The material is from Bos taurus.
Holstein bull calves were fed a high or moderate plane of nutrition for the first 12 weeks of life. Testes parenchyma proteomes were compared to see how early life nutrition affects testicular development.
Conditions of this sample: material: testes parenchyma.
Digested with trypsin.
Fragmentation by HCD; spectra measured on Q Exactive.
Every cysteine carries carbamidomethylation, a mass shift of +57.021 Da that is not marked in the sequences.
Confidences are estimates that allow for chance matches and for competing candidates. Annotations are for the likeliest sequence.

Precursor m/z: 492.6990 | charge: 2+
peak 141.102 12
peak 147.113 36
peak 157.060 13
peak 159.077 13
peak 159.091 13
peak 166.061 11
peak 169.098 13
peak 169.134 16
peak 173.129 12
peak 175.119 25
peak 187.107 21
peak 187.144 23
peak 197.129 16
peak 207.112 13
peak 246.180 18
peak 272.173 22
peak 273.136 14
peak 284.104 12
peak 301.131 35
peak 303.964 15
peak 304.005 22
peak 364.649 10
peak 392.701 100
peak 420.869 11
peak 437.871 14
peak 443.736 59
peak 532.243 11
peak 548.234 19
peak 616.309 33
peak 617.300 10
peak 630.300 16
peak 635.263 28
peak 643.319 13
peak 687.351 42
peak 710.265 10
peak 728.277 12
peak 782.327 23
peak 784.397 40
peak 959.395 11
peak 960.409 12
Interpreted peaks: 175.119 = y1, 548.234 = y4, 635.263 = y5, 782.327 = y6
Sequences that fit: {"SDFSDEER": "fairly high"}
Calculated monoisotopic mass: 983.3832 Da
Intensity explained: 11%
Cleavages seen: 4 of 7
Protein: Complement C1s subcomponent (MASP1, Q08DW4)
Residues: 120-127
Species: Bos taurus
Precursor neutral mass: 983.383 Da
Residues the ladder does not order: S1-D2, D5-E7